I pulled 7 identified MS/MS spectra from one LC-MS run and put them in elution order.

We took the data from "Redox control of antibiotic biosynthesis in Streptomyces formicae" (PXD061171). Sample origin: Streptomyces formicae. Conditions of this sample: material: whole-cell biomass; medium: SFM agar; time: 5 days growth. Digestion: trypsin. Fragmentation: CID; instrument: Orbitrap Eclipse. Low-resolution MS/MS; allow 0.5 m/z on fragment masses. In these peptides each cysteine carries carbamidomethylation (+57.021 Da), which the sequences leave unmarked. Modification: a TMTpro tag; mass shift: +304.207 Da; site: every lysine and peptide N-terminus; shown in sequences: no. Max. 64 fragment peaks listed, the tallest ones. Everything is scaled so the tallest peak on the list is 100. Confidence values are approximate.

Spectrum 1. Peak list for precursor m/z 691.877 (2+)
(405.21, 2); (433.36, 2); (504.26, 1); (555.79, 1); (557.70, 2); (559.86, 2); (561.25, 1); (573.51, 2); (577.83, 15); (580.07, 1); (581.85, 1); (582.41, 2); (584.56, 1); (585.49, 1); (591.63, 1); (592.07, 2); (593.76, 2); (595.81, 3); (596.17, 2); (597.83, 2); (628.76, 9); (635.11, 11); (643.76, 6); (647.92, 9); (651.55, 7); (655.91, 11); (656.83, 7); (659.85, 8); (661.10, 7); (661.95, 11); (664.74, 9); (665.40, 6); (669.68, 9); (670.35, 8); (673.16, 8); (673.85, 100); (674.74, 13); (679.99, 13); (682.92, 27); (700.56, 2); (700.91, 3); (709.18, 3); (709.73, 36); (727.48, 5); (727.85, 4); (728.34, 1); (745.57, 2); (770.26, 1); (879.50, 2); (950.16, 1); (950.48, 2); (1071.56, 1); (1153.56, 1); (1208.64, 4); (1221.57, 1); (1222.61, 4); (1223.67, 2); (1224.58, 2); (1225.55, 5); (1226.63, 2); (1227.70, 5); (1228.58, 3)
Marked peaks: 682.92 (prec-H2O(2+)); 879.50 (y7); 1208.64 (b8)
Best candidate: QAHETTVHR (high, 90%)

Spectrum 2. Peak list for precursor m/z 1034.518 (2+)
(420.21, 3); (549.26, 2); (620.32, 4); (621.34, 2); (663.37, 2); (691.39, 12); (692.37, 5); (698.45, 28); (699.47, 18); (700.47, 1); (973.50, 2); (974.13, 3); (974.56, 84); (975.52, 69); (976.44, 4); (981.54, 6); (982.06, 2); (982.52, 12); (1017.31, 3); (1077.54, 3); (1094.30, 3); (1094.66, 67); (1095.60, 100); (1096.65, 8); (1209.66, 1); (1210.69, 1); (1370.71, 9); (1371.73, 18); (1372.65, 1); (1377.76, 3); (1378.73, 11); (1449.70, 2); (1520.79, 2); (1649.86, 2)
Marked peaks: 420.21 (b1); 549.26 (b2); 620.32 (b3); 621.34 (b3 M+1); 663.37 (a4); 691.39 (b4); 692.37 (b4 M+1); 698.45 (y6); 974.56 (b7); 1077.54 (y10-NH3); 1094.66 (y10); 1209.66 (y11); 1370.71 (b11); 1377.76 (y13); 1449.70 (b12-H2O); 1520.79 (b13-H2O)
Best candidate: DEAAPADPPSDPAVQQR (high, 90%)

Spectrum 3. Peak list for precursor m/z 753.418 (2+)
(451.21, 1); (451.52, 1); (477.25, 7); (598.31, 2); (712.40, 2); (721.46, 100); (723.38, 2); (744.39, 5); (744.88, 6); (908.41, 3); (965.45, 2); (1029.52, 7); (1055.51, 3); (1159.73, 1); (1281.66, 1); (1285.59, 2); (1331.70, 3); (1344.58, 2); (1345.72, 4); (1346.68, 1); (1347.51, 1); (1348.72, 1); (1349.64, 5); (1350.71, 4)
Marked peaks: 477.25 (b2); 598.31 (y2); 744.39 (prec-H2O(2+)); 908.41 (b7); 1029.52 (y7); 1055.51 (b8)
Best candidate: GDGGAM(ox)VFK (high, 90%)

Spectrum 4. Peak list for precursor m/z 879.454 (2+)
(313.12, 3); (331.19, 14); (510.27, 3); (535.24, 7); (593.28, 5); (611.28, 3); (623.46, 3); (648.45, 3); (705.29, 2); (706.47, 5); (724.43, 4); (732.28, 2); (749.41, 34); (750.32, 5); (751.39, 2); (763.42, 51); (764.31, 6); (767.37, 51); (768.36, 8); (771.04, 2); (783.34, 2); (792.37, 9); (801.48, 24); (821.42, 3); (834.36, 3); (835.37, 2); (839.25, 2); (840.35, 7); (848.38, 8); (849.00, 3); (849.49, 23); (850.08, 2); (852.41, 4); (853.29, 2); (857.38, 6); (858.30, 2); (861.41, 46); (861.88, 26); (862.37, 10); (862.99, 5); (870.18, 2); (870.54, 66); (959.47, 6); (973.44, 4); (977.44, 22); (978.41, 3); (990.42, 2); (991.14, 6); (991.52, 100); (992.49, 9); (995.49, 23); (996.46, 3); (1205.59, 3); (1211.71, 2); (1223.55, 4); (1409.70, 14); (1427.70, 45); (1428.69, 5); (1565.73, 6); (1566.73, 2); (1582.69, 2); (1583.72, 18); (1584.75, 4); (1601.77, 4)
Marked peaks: 313.12 (y2-H2O); 331.19 (y2); 535.24 (b2); 648.45 (b3); 763.42 (b4); 764.31 (b4 M+1); 767.37 (y6); 768.36 (y6 M+1); 792.37 (b11(2+)); 870.54 (prec-H2O(2+)); 973.44 (b6-H2O); 977.44 (y8-H2O); 991.52 (b6); 992.49 (b6 M+1); 995.49 (y8); 996.46 (y8 M+1); 1205.59 (y10-H2O); 1211.71 (b8); 1223.55 (y10); 1409.70 (b10-H2O); 1427.70 (b10); 1428.69 (b10 M+1); 1565.73 (b11-H2O); 1583.72 (b11); 1584.75 (b11 M+1)
Best candidate: TELDLDGYTDRR (very high, 99%)

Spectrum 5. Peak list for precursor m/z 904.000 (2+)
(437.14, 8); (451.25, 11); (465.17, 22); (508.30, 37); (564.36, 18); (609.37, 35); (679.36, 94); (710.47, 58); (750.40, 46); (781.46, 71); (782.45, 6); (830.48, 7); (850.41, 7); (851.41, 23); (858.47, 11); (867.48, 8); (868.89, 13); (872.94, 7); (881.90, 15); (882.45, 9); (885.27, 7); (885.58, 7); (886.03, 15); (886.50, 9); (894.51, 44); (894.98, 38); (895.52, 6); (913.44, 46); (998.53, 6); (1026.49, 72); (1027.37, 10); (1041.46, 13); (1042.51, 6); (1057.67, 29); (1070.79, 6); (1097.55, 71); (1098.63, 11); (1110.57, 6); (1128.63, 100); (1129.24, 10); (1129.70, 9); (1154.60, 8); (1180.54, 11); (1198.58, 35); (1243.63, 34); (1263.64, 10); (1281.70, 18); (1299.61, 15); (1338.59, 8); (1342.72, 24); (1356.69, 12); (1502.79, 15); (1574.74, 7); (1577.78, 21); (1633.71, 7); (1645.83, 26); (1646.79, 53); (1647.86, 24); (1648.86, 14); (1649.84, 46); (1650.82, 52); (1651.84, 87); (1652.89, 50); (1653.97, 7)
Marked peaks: 437.14 (a1); 451.25 (y1); 465.17 (b1); 508.30 (y2); 564.36 (b2); 609.37 (y3); 679.36 (b3); 710.47 (y4); 750.40 (b4); 781.46 (y5); 782.45 (y5 M+1); 894.51 (y6); 894.98 (prec-H2O(2+)); 913.44 (b5); 998.53 (a6); 1026.49 (b6); 1027.37 (b6 M+1); 1057.67 (y7); 1097.55 (b7); 1098.63 (b7 M+1); 1110.57 (y8-H2O); 1128.63 (y8); 1180.54 (b8-H2O); 1198.58 (b8); 1243.63 (y9); 1281.70 (b9-H2O); 1299.61 (b9); 1338.59 (b10-H2O); 1342.72 (y10); 1356.69 (b10)
Best candidate: CVDAYLATTGK (very high, 99%)

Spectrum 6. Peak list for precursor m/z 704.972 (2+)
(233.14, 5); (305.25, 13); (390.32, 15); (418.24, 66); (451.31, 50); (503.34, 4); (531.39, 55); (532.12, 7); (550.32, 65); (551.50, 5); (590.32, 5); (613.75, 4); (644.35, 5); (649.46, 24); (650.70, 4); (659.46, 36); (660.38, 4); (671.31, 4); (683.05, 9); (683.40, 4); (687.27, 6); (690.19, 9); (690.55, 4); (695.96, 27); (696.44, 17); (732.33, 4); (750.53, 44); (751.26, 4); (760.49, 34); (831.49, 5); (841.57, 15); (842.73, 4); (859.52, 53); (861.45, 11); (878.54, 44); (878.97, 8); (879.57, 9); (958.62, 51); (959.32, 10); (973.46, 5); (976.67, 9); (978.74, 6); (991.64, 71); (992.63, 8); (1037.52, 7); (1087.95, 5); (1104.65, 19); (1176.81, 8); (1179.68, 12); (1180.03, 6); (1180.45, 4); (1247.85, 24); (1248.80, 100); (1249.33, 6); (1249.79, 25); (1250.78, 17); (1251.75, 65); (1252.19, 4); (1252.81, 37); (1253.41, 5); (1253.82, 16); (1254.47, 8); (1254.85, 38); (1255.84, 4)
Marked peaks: 390.32 (a1); 418.24 (b1); 451.31 (y1); 503.34 (a2); 531.39 (b2); 550.32 (y2); 551.50 (y2 M+1); 649.46 (y3); 659.46 (b3); 660.38 (b3 M+1); 695.96 (prec-H2O(2+)); 750.53 (y4); 760.49 (b4); 831.49 (a5); 841.57 (b5-H2O); 842.73 (b5-H2O M+1); 859.52 (b5); 861.45 (y5-NH3); 878.54 (y5); 958.62 (b6); 991.64 (y6); 992.63 (y6 M+1)
Best candidate: LIQTVVK (very high, 99%)

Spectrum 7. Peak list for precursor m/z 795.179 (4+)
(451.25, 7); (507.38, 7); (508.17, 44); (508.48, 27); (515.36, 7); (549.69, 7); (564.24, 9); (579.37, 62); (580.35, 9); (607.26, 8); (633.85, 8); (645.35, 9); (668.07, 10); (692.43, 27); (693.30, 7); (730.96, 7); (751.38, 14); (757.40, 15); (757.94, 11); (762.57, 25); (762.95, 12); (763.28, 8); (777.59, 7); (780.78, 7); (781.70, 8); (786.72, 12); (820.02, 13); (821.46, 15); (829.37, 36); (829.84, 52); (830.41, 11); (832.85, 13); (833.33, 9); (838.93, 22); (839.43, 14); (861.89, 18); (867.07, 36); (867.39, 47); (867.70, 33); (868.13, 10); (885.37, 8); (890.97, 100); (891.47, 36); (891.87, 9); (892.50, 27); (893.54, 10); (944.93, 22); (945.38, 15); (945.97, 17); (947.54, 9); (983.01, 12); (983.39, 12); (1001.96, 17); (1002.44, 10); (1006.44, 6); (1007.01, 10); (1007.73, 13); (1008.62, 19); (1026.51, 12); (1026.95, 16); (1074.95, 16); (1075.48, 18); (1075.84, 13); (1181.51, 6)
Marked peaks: 451.25 (y1); 508.17 (y2); 515.36 (y7(2+)); 579.37 (y3); 580.35 (y3 M+1); 607.26 (b8(2+)); 645.35 (y9(2+)); 692.43 (y4); 693.30 (y4 M+1); 751.38 (y11(2+)); 757.40 (b11(2+)); 821.46 (y5); 829.37 (b19(3+)); 832.85 (y12(2+)); 838.93 (b12(2+)); 867.39 (b20(3+)); 890.97 (b21(3+)); 892.50 (y6); 893.54 (y6 M+1); 944.93 (b14(2+)); 947.54 (y14(2+)); 983.01 (y15(2+)); 1001.96 (b15(2+)); 1026.51 (y16(2+)); 1075.48 (b16(2+))
Best candidate: LTIWGNHSATQYPDIFHAEIAGK (very high, 99%)